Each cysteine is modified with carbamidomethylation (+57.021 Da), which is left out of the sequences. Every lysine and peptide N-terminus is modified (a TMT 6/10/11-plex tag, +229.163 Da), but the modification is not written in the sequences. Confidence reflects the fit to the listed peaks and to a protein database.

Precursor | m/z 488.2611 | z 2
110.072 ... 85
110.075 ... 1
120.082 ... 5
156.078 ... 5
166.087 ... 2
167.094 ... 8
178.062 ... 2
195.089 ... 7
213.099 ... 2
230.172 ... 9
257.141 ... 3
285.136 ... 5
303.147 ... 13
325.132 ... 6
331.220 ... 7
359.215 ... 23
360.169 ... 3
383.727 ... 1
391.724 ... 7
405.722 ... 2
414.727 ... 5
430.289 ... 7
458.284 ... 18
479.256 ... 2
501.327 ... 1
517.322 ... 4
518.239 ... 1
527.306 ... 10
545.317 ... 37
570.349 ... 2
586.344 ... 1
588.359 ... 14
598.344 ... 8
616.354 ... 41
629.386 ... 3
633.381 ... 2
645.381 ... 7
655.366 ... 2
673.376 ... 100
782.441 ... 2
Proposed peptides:
* EVSAGHF	firm
PTMs: only the fixed ones | Theoretical neutral mass: 974.5024 Da | Share of listed intensity explained: 91% | Cleavages seen: 6 of 6 | From protein: Oligopeptide/dipeptide ABC transporter, ATPase subunit (Dhaf_3017, B8FZX9) | Neutral mass: 974.508 Da | Specificity: one end was not made by the enzyme | Stretches of unproven order: none
Assigned peaks:
110.072 ... 85 = Imm-H
110.075 ... 1 = ?
120.082 ... 5 = Imm-F
156.078 ... 5 = ?
166.087 ... 2 = y1
167.094 ... 8 = GH-CO internal
178.062 ... 2 = ?
195.089 ... 7 = GH internal
213.099 ... 2 = ?
230.172 ... 9 = cleaved tag
257.141 ... 3 = ?
285.136 ... 5 = y2-H2O
303.147 ... 13 = y2
325.132 ... 6 = ?
331.220 ... 7 = a1
359.215 ... 23 = b1
360.169 ... 3 = y3
383.727 ... 1 = ?
391.724 ... 7 = ?
405.722 ... 2 = b6++
414.727 ... 5 = ?
430.289 ... 7 = a2
458.284 ... 18 = b2
479.256 ... 2 = precursor-H2O++
501.327 ... 1 = ?
517.322 ... 4 = a3
518.239 ... 1 = y5
527.306 ... 10 = b3-H2O
545.317 ... 37 = b3
570.349 ... 2 = ?
586.344 ... 1 = ?
588.359 ... 14 = a4
598.344 ... 8 = b4-H2O
616.354 ... 41 = b4
629.386 ... 3 = ?
633.381 ... 2 = ?
645.381 ... 7 = a5
655.366 ... 2 = b5-H2O
673.376 ... 100 = b5
782.441 ... 2 = ?

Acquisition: Source organism: Desulfitobacterium hafniense DCB-2. Sample conditions: strain: DCB-2; material: cells; extract: OFF-Gel peptide fraction; fraction: 05. enzyme=trypsin. Spectra were acquired by HCD fragmentation; the instrument was Orbitrap Fusion Lumos.